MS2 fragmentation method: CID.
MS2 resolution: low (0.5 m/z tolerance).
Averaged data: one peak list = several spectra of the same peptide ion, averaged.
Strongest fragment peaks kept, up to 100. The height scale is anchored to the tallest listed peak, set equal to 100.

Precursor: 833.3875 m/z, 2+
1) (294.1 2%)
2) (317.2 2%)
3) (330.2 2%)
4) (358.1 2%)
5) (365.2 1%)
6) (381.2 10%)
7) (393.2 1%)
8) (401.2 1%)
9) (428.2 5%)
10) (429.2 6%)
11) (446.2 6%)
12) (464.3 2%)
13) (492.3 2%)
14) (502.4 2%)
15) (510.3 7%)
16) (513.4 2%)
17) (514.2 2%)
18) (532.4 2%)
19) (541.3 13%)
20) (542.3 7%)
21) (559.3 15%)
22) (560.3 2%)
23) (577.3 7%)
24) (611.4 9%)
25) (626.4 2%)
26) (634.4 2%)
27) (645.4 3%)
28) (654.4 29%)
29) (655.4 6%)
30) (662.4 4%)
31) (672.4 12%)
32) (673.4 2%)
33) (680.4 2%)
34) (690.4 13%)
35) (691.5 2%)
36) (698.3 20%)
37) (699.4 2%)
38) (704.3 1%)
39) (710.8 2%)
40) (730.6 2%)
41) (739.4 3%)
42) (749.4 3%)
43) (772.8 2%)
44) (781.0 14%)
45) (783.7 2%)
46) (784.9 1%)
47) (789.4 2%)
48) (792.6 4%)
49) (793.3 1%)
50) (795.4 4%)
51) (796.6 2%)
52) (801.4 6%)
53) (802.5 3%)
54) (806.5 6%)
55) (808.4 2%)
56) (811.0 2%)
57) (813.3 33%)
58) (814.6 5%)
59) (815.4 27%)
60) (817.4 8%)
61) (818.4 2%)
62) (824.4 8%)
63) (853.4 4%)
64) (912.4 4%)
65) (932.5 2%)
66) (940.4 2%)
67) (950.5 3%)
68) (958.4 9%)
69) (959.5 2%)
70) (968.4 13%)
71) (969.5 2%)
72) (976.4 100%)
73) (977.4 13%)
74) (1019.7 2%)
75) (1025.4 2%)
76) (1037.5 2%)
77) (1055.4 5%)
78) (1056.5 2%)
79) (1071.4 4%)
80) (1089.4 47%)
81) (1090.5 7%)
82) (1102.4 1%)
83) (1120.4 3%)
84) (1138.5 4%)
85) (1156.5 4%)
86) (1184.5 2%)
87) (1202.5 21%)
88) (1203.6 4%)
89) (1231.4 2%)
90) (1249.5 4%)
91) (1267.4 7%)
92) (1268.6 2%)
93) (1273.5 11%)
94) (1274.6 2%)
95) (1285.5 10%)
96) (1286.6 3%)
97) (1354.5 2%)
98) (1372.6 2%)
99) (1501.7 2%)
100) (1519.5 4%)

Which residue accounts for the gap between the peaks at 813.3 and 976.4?
The residue mass of tyrosine (Y) is 163.1, which matches the gap of 163.1.

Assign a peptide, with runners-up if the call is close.
STGFALIYDSTESM(+15.99)K - 99%

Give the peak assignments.
381.2  y_3
446.2  b_5-H2O
464.3  b_5
492.3  y_4-H2O
510.3  y_4
559.3  b_6-H2O
560.3  b_6-H2O iso1
577.3  b_6
611.4  y_5
662.4  a_7
672.4  b_7-H2O
673.4  b_7-H2O iso1
680.4  y_6-H2O
690.4  b_7
691.5  b_7 iso1
698.3  y_6
699.4  y_6 iso1
739.4  y_13^2
781.0  y_14-H2O^2
795.4  y_7-H2O
796.6  y_7-H2O iso1
813.3  y_7
824.4  p-H2O^2
853.4  b_8
950.5  b_9-H2O
958.4  y_8-H2O
959.5  y_8-H2O iso1
968.4  b_9
969.5  b_9 iso1
976.4  y_8
977.4  y_8 iso1
1037.5  b_10-H2O
1055.4  b_10
1056.5  b_10 iso1
1071.4  y_9-H2O
1089.4  y_9
1090.5  y_9 iso1
1138.5  b_11-H2O
1156.5  b_11
1202.5  y_10
1203.6  y_10 iso1
1273.5  y_11
1274.6  y_11 iso1
1285.5  b_12
1286.6  b_12 iso1
1372.6  b_13
1501.7  b_14-H2O
1519.5  b_14

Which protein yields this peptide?
Small ribosomal subunit protein eS24B (rps2402, O59865), residues 69 to 83.

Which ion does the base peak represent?
The signal at m/z 976.4 is annotated y_8: the last 8 residues (YDSTESMK), charge 1+.

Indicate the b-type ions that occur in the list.
b5, b6, b7, b8, b9, b10, b11, b12, b13 and b14.

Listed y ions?
y3, y4, y5, y6, y7, y8, y9, y10, y11 and y13.